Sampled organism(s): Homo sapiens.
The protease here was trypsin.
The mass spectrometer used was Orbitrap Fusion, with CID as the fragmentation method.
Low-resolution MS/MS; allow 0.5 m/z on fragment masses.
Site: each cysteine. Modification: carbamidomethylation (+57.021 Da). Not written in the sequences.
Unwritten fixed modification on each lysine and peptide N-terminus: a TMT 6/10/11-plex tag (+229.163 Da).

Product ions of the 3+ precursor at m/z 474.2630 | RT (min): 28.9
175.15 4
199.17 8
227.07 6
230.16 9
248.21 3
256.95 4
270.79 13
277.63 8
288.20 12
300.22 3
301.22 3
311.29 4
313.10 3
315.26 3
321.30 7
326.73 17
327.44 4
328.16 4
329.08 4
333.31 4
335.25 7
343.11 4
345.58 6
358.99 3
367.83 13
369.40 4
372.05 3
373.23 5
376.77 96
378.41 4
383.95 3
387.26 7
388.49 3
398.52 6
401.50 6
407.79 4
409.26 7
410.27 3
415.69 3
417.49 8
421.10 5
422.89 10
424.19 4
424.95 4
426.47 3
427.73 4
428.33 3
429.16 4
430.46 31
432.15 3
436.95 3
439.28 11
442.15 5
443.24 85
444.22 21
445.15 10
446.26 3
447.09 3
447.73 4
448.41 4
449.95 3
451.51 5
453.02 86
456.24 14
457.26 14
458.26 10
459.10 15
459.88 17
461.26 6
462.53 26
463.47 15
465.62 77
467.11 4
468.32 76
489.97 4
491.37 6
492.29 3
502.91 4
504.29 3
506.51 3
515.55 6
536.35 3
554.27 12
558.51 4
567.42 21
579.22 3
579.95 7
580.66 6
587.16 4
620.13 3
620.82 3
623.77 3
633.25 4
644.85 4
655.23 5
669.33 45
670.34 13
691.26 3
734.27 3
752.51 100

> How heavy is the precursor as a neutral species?
1419.767 Da, obtained as 3 × (m/z − 1.00728).

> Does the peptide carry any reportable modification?
Negative.

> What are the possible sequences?
VNPEPTHEIR
Probability correct: 99%

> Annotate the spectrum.
175.15 [y1+], 288.20 [y2+], 554.27 [y4+], 277.63 [y4++], 655.23 [y5+], 752.51 [y6+], 376.77 [y6++], 443.24 [b2+], 270.79 [b3++], 669.33 [b4+], 567.42 [b8++], 367.83 [y6-H2O++], 468.32 [precursor-H2O+++], 444.22 [b2+ isotope], 670.34 [b4+ isotope]